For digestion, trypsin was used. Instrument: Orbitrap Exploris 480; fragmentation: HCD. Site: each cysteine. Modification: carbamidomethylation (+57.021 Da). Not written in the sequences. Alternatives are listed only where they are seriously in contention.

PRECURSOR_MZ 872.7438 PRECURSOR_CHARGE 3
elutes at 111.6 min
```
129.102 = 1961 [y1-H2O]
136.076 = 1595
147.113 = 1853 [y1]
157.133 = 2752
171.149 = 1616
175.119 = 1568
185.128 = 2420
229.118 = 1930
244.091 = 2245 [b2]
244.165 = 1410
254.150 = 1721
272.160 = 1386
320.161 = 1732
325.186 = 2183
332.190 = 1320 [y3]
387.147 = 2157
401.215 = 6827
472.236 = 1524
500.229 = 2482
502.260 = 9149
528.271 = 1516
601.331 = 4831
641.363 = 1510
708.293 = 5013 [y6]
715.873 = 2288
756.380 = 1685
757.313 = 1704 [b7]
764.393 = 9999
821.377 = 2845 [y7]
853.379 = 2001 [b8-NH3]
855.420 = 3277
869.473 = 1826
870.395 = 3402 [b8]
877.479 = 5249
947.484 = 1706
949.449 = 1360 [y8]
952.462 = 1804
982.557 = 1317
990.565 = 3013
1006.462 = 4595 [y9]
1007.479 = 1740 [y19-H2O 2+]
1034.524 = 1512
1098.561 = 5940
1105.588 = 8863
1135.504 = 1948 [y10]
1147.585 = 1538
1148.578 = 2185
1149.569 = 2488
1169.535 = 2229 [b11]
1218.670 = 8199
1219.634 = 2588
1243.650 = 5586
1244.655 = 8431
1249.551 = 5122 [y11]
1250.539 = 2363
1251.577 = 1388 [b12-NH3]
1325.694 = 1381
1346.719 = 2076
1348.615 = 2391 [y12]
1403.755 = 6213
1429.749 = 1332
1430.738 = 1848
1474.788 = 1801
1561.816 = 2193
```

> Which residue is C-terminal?
Lysine (K)

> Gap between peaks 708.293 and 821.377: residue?
The two peaks differ by 113.084; this matches leucine or isoleucine (L/I), residue mass 113.084.

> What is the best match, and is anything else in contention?
QDINNDGLIDAVVNEGQLTCDGQK (prob. 99%)
Further peaks fit a co-eluting peptide: ALSAGQLDLLYVTPER, 2+, precursor 873.48. Ions: y1 175.119, b2 185.128, b3 272.160, y3 401.215, y4 502.260, y5 601.331, b7 641.363, y6 764.393, b9 869.473, y7 877.479, b10 982.557, y8 990.565, y9 1105.588, y10 1218.670, y12 1403.755, y13 1474.788, y14 1561.816